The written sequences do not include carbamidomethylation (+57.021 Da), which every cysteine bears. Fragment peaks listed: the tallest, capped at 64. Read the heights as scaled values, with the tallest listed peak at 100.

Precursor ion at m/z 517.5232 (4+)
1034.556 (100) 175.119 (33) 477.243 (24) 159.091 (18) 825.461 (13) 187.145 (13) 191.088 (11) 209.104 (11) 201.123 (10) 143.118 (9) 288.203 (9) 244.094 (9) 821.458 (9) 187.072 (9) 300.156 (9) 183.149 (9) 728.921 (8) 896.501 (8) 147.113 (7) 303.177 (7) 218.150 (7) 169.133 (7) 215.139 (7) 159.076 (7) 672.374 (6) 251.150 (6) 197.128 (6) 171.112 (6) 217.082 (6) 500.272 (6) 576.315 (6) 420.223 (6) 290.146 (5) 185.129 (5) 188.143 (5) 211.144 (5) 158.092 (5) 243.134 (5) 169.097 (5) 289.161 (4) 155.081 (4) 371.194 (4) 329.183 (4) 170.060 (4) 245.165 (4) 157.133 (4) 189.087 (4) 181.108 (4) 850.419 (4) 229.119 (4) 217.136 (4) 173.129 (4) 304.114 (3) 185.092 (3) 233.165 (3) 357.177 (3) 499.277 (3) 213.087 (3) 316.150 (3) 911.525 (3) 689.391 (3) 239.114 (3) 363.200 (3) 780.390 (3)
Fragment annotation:
| m/z | ion |
|---|---|
| 175.119 | y1 +R |
| 363.200 | y3 +ST |
| 420.223 | y4 +G |
| 477.243 | y5 +G |
| 576.315 | y6 +V |
| 689.391 | y7 +L |
| 187.072 | b2 +DA |
| 244.094 | b3 +G |
| 357.177 | b4 +I |
| 158.092 | y1-NH3 |
| 672.374 | y7-NH3 |
| 159.076 | a2 |
| 329.183 | a4 |
| 300.156 | internal GIE |
| 371.194 | internal AGIE |
Ranking:
- DAGIELSEIDHVVLVGGSTR | 90%
Chemical formula: C88H147N25O32; Calculated mass: 2066.0644 Da; Error: -0.3 ppm; Explained intensity: 25%; Bond coverage: 9 of 19; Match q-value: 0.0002; Taxon: Streptomyces rimosus; Measured neutral mass: 2066.064 Da

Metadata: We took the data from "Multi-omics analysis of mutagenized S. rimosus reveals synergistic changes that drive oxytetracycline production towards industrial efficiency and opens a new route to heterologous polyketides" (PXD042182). Organism: Streptomyces rimosus subsp. rimosus. Sample conditions: material: cells. Enzymatic digestion was performed using trypsin. The instrument in this experiment was Q Exactive HF. These are deconvoluted peaks, so an ion of higher charge, the precursor included, can appear at its 1+ m/z.